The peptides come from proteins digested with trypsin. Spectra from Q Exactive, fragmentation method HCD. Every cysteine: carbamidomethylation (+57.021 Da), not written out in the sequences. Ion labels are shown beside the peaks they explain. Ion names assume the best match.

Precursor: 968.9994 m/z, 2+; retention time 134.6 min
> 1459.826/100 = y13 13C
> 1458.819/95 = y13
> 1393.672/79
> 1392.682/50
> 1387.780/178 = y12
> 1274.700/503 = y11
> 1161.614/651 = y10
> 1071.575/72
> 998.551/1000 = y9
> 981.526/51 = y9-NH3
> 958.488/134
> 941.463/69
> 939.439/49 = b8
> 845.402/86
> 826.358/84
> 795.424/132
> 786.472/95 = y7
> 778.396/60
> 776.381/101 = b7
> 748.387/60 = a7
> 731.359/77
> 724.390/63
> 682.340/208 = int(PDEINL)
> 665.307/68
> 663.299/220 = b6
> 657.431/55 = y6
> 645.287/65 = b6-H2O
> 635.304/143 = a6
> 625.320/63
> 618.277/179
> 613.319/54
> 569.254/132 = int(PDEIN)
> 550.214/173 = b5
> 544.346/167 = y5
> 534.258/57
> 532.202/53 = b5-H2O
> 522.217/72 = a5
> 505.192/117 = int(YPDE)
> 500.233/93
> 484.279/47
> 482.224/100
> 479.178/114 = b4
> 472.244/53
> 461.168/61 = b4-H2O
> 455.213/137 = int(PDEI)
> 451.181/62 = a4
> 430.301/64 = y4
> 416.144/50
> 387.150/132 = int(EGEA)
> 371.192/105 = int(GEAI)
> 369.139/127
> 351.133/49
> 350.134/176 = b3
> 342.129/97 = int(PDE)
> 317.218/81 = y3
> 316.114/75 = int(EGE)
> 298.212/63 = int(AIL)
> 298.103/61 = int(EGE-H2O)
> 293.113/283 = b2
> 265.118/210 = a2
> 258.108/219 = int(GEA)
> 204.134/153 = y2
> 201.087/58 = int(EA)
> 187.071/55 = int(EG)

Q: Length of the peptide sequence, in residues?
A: Its length is 17 residues.

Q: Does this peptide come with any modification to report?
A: No reportable modification.

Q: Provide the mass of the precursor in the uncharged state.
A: 1935.984 Da; that is (m/z − 1.00728) times 2.

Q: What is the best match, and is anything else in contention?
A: YEGEAILYPDEINLIGK (99%)